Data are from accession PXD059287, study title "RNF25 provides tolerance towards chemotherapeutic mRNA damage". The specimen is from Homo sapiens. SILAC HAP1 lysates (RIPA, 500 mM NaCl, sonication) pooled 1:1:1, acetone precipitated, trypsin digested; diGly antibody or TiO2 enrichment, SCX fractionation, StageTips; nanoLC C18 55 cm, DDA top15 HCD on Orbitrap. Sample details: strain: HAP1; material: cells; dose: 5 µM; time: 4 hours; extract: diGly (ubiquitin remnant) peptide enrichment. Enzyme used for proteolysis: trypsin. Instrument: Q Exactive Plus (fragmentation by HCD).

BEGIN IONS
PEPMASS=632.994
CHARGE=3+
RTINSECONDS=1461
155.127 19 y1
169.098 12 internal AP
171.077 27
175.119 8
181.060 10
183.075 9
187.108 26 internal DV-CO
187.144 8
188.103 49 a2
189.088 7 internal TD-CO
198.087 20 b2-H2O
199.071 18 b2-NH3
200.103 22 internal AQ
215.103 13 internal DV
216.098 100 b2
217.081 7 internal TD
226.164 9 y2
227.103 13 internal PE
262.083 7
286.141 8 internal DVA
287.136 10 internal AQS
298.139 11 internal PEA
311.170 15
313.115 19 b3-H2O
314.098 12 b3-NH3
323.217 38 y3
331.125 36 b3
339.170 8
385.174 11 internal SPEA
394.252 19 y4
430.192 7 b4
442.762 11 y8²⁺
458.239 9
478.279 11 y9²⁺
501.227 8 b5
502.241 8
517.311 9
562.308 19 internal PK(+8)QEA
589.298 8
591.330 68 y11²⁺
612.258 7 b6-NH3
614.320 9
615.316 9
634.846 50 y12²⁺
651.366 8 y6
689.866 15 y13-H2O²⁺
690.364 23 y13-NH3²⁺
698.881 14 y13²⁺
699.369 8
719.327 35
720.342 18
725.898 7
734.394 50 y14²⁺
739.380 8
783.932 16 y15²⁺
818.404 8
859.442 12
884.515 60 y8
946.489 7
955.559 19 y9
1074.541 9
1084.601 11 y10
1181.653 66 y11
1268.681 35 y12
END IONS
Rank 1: NTDVAQSPEAPK(+8)QEAPAK(+8)
Certainty: very high, 99%
Modified residues: a heavy SILAC label on K12 and a heavy SILAC label on K18
Calculated monoisotopic mass: 1895.9560 Da
Backbone bonds with an ion: 14 of 17
Taxon: Homo sapiens
Residues the ladder does not order: N1-T2, P11-K12, Q13-E14